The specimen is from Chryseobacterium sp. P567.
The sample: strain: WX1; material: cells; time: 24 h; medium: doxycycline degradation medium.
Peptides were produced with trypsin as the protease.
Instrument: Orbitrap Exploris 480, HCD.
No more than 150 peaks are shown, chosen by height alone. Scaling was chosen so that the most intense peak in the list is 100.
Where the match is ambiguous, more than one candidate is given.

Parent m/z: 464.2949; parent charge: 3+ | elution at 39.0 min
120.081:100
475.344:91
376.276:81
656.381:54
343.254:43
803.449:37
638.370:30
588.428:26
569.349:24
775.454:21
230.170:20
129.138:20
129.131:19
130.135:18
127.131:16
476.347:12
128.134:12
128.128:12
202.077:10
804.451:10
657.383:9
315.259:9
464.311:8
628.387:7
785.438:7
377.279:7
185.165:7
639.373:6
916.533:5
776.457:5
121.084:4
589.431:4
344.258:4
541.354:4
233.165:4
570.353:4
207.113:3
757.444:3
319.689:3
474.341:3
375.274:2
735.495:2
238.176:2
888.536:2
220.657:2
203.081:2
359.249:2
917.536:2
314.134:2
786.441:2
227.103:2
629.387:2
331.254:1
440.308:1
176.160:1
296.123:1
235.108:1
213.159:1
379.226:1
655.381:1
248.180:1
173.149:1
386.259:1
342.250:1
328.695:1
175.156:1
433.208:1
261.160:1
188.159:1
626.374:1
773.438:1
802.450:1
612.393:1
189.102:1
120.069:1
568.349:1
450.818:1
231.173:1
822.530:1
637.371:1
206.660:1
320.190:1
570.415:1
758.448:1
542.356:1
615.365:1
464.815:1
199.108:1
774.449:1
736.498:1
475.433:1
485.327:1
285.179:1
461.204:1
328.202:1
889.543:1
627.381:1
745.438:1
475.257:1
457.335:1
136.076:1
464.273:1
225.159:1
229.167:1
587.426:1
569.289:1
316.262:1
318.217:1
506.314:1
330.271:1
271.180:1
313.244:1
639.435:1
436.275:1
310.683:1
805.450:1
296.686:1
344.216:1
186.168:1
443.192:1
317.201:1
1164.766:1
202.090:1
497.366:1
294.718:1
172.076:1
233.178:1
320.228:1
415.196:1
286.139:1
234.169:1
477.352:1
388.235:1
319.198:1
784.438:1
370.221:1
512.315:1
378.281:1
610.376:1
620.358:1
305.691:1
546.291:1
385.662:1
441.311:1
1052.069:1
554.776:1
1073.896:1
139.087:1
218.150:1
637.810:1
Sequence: (+229.16)-LPESFLVK(+229.16)
Estimated probability: 99%
Modified residues: a TMT 6/10/11-plex tag on the N-terminus and a TMT 6/10/11-plex tag on K8
Elemental formula: C61[13C]8H113N11[15N]2O16
Calculated mass: 1389.8637 Da
Backbone bonds with an ion: 7 of 7
Observed mass: 1389.863 Da
Order not shown by the fragments: none
Peak annotations:
120.081	Imm-F
121.084	Imm-F+i
127.131	reporter ion
128.128	reporter ion
128.134	reporter ion
129.131	reporter ion
129.138	reporter ion
130.135	reporter ion
185.165	int. LV-28
186.168	int. LV-28+i
199.108	int. PE-28
207.113	int. SF-28
213.159	int. LV
227.103	int. PE
230.170	tag ion
231.173	tag ion+i
233.165	int. FL-28
234.169	int. FL-28+i
235.108	int. SF
238.176	y2(2+)
261.160	int. FL
294.718	y3(2+)
296.123	int. PES-18
314.134	int. PES
315.259	a1
316.262	a1+i
343.254	b1
344.258	b1+i
359.249	y1-17
376.276	y1
377.279	y1+i
378.281	y1+2i
440.308	b2
441.311	b2+i
457.335	y2-18
461.204	int. PESF
475.344	y2
476.347	y2+i
477.352	y2+2i
541.354	a3
542.356	a3+i
569.349	b3
570.353	b3+i
570.415	y3-18
588.428	y3
589.431	y3+i
628.387	a4
629.387	a4+i
638.370	b4-18
639.373	b4-18+i
656.381	b4
657.383	b4+i
735.495	y4
736.498	y4+i
775.454	a5
776.457	a5+i
785.438	b5-18
786.441	b5-18+i
803.449	b5
804.451	b5+i
805.450	b5+2i
822.530	y5
888.536	a6
889.543	a6+i
916.533	b6
917.536	b6+i